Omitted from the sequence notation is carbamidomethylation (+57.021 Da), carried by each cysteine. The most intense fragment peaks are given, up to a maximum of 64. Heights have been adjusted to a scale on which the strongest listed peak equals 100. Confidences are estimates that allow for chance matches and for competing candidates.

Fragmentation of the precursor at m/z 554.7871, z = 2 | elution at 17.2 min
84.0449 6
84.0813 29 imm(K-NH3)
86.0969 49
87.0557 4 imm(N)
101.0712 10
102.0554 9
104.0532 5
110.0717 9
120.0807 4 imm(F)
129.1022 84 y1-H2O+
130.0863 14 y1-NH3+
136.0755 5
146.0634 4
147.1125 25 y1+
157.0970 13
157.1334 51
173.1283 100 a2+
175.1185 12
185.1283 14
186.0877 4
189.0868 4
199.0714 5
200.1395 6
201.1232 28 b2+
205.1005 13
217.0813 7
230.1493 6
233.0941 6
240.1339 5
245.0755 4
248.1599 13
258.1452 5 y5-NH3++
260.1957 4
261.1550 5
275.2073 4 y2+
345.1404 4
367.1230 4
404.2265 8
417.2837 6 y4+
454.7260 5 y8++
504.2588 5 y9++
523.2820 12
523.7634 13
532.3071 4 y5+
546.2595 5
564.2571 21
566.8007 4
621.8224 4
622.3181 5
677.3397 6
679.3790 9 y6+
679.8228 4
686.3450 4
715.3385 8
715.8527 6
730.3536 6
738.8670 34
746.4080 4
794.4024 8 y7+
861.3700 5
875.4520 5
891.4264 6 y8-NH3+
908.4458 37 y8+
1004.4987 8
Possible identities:
- TVNDFDAAKK | 0.99
Modified residues: none; Chemical formula: C48H77N13O17; Calculated monoisotopic mass: 1107.5560 Da; Error: +3.3 ppm; Intensity explained: 46%; Bonds covered: 8 of 9; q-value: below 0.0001

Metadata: Taxon: Nasonia vitripennis. Proteins were cut into peptides with trypsin. The instrument was Q Exactive HF.